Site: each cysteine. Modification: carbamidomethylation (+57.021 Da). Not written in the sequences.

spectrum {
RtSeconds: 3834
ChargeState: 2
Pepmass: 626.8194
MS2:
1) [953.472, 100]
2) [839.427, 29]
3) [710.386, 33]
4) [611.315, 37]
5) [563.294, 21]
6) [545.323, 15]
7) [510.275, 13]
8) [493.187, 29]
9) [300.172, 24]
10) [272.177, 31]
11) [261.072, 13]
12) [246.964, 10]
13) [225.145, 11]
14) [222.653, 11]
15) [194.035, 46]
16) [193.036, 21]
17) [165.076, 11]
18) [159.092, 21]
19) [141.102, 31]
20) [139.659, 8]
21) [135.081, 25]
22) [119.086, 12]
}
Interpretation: LWNEVTTSFR 99%
Modifications: none
Formula: C57H85N15O17
Theoretical neutral mass: 1251.6248 Da
Precursor error: -0.4 ppm
Explained intensity: 52%
Source protein: DEP domain-containing protein 1A (DEPDC1, Q5TB30)
Residues: 16-25
Organism: Homo sapiens
Measured neutral mass: 1251.624 Da
Order not fixed by the main ion series: L1-W2, T7-R10
Fragment matches: y_8 at 953.472 | y_5 at 611.315 | y_6 at 710.386 | a_2 at 272.177 | y_7 at 839.427 | b_2 at 300.172 | immonium W at 159.092 | y_4 at 510.275

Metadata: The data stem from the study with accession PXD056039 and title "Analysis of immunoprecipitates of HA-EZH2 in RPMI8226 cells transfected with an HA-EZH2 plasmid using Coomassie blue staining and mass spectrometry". In terms of species, the sample is from Homo sapiens. Experimental condition: strain: RPMI8226; material: myeloma cell line immunoprecipitate; genotype: transfected with HA-EZH2 plasmid; treatment: anti-HA immunoprecipitation (bait HA-EZH2); extract: anti-HA immunoprecipitate, SDS-PAGE gel band, trypsin digest. Proteolytic enzyme: trypsin. Which instrument and fragmentation? LTQ Orbitrap and HCD.